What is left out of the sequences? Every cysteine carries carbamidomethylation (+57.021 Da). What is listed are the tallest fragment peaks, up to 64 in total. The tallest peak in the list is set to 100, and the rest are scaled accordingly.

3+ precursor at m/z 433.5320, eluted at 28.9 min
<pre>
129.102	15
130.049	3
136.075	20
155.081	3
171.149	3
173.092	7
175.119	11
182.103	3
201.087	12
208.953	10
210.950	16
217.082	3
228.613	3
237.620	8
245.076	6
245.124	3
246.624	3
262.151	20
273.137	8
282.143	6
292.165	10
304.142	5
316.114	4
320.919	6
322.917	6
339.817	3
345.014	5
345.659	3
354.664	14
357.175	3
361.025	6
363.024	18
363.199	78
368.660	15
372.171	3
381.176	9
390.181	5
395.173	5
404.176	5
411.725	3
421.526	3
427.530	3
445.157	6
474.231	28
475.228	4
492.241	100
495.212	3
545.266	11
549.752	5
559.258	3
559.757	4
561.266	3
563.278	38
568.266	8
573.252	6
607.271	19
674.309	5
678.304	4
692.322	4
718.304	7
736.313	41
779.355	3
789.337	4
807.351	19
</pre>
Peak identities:
m/z 492.241: b4
m/z 363.199: b3
m/z 736.313: b6
m/z 563.278: y5
m/z 474.231: b4-H2O
m/z 262.151: y2
m/z 136.075: immonium Y
m/z 607.271: b5
m/z 807.351: b7
m/z 368.660: b6^2+
m/z 201.087: internal AE
m/z 175.119: y1
m/z 545.266: y5-H2O
m/z 292.165: b2
m/z 568.266: y10^2+
m/z 273.137: y5-H2O^2+
m/z 237.620: b4-H2O^2+
m/z 718.304: b6-H2O
m/z 173.092: internal AE-CO
m/z 445.157: internal AEDE
m/z 245.076: internal ED
m/z 282.143: y5^2+
m/z 395.173: b7-H2O^2+
m/z 674.309: y6-H2O
m/z 404.176: b7^2+
m/z 304.142: b5^2+
m/z 789.337: b7-H2O
m/z 316.114: internal AED
m/z 475.228: b4-NH3
m/z 559.757: y10-NH3^2+
m/z 692.322: y6
m/z 182.103: b3^2+
m/z 246.624: b4^2+
m/z 217.082: internal ED-CO
m/z 495.212: y9-H2O^2+
m/z 245.124: y2-NH3
m/z 559.258: y10-H2O^2+
m/z 779.355: a7
m/z 427.530: prec-H2O^3+
Putative peptide: YKAEDEAETSR, confident, 99%
Molecular formula: C53H83N15O23
Mass error: -3.4 ppm
Bonds covered: 9 of 10
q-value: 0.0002
Measured neutral mass: 1297.574 Da
Order taken from the database: E8-T9

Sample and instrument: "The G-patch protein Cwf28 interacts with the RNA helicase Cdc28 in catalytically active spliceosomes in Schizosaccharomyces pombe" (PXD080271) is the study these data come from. Sample from Schizosaccharomyces pombe. Sample conditions: strain: h- cwf28-TAP::KanMX4; genotype: Cwf28 C-terminally TAP-tagged; material: tandem affinity purification eluate from cells; treatment: bait: Cwf28-TAP; medium: YE + 5S, 32 °C; extract: tandem affinity purification, tryptic digest. Protein digestion was performed with trypsin. The instrument was LTQ Orbitrap Elite, and the fragmentation method was HCD.